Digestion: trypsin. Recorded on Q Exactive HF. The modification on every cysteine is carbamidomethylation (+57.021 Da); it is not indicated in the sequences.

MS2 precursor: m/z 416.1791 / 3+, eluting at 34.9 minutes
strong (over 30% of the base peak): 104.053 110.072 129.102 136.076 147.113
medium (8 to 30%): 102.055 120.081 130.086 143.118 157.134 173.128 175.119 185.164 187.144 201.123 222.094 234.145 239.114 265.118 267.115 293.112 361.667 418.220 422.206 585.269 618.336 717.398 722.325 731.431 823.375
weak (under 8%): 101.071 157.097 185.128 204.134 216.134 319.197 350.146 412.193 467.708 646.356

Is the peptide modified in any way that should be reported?
No, there is none to report.

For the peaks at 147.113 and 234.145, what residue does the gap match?
The observed gap, 87.032, agrees with the residue mass of serine (S), 87.032.

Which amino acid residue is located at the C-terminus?
That is lysine (K).

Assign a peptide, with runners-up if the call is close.
1. MYETHYGMSK (high)

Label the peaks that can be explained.
147.113 → y1
234.145 → y2
422.206 → y4
585.269 → y5
722.325 → y6
361.667 → y6++
823.375 → y7
412.193 → y7++
129.102 → y1-H2O
130.086 → y1-NH3
216.134 → y2-H2O
467.708 → y8-H2O++
267.115 → a2
239.114 → internal-TH
265.118 → internal-YE-CO
293.112 → internal-YE
102.055 → immonium E
104.053 → immonium M
110.072 → immonium H
136.076 → immonium Y

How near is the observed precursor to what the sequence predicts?
Against the calculated m/z of 416.1792, the error is -0.3 ppm.

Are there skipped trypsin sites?
Missed sites: 0.